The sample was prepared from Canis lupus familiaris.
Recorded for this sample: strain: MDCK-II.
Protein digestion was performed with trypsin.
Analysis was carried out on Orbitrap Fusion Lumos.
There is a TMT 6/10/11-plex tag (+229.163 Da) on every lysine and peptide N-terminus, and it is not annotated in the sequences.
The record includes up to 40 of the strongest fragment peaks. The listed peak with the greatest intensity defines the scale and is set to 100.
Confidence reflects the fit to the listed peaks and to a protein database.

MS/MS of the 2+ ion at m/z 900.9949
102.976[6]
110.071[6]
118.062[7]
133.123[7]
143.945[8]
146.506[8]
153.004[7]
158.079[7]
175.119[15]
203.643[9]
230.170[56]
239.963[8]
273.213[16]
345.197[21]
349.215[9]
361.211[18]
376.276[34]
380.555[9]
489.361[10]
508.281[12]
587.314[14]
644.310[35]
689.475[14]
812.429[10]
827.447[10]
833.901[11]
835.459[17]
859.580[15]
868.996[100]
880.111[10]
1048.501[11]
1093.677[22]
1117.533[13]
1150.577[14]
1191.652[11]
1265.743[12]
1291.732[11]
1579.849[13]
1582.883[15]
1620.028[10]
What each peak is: 376.276 (y_1), 489.361 (y_2), 689.475 (y_4), 859.580 (y_6), 1093.677 (y_8), 345.197 (b_1), 644.310 (b_4-CH4SO), 868.996 (prec-CH4SO^2), 230.170 (cleaved tag)
Sequence: DTM(ox)DFSGLSLIK [very strong, 99%]
PTMs: oxidation on M3 | Elemental formula: C74[13C]8H135N15[15N]2O25S | Bond coverage: 6 of 11 | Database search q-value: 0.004 | Observed mass: 1799.975 Da